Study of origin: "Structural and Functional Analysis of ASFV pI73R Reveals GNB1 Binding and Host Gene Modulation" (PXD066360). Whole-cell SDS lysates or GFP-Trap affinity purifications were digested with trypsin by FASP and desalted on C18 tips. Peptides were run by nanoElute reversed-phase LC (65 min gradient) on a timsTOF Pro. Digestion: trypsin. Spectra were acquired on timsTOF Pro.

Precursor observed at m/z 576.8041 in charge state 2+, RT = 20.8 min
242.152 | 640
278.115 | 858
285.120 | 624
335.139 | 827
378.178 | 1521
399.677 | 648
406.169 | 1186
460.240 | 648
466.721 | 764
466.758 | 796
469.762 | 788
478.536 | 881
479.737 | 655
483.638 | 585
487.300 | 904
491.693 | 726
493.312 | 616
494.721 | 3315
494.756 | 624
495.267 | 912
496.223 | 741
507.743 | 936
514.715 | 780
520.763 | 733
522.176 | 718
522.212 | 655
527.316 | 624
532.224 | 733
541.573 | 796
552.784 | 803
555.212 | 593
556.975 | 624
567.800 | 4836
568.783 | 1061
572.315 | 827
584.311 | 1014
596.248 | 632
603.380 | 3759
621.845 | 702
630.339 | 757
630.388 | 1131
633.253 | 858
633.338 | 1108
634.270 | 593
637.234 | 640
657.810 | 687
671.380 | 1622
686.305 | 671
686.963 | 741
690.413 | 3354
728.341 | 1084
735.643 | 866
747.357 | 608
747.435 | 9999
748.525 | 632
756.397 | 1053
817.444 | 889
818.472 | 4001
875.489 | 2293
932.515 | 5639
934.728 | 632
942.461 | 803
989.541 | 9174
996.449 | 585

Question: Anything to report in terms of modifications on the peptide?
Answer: No reportable modification.

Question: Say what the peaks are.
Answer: 603.380 is y5; 690.413 is y6 +S; 747.435 is y7 +G; 818.472 is y8 +A; 875.489 is y9 +G; 932.515 is y10 +G; 466.758 is y10^2; 989.541 is y11 +G; 495.267 is y11^2; 278.115 is b3 +YGG; 335.139 is b4 +G; 406.169 is b5 +A; 532.224 is b7-H2O; 633.253 is b8-H2O; 378.178 is a5; 567.800 is parent-H2O^2

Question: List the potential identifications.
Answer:
1. YGGGAGSTLTIR: high, 99%